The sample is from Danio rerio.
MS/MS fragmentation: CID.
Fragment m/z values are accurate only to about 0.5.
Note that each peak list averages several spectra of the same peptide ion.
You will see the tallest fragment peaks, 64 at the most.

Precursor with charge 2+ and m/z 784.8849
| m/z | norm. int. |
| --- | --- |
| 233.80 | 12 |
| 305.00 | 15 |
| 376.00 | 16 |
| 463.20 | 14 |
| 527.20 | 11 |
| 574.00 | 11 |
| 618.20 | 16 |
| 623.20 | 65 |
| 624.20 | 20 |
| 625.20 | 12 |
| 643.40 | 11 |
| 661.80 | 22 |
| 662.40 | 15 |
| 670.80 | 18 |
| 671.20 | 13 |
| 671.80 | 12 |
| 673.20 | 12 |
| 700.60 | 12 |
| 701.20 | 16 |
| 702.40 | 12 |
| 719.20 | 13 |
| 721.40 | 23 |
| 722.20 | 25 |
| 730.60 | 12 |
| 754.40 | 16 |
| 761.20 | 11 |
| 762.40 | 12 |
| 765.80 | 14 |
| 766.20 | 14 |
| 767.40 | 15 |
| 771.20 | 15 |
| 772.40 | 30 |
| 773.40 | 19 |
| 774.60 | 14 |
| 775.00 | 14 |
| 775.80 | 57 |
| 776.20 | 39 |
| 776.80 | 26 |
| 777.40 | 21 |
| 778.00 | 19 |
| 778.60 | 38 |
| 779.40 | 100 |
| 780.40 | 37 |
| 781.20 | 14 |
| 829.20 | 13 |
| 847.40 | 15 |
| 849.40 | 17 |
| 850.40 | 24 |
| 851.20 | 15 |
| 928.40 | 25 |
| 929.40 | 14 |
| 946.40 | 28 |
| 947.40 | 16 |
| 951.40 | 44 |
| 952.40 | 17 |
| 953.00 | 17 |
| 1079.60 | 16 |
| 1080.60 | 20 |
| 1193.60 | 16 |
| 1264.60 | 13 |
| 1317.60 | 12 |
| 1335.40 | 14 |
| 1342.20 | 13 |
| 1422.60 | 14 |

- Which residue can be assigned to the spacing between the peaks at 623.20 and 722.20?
  The gap equals 99.00 and corresponds to valine (V), which has a residue mass of 99.07.

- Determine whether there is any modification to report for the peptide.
  Yes. The peptide carries the following: carbamidomethylation on C10.

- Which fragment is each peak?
  305.00 is y3 +ASK, 463.20 is y5 +SA, 623.20 is y6 +C[+57.0215], 722.20 is y7 +V, 779.40 is y8 +G, 850.40 is y9 +A, 951.40 is y10 +T, 1080.60 is y11 +E, 670.80 is y13++ +FL, 618.20 is b5, 719.20 is b6 +T, 847.40 is b8 +AG, 946.40 is b9 +V, 1264.60 is b12 +C[+57.0215]SA, 1422.60 is b14 +AS, 701.20 is b6-H2O, 772.40 is b7-H2O, 928.40 is b9-H2O, 1317.60 is b13-H2O, 376.00 is b3 or y4, 762.40 is y8-NH3 or a7, 1193.60 is y12 or b11, 775.80 is p-H2O++, 624.20 is y6 isotope, 773.40 is b7-H2O isotope, 780.40 is y8 isotope, 929.40 is b9-H2O isotope, 947.40 is b9 isotope, 952.40 is y10 isotope

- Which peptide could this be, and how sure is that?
  VEFLETAGVC[+57.0215]SAASK (prob. 99%)

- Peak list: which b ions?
  b5, b6, b8, b9, b12 and b14.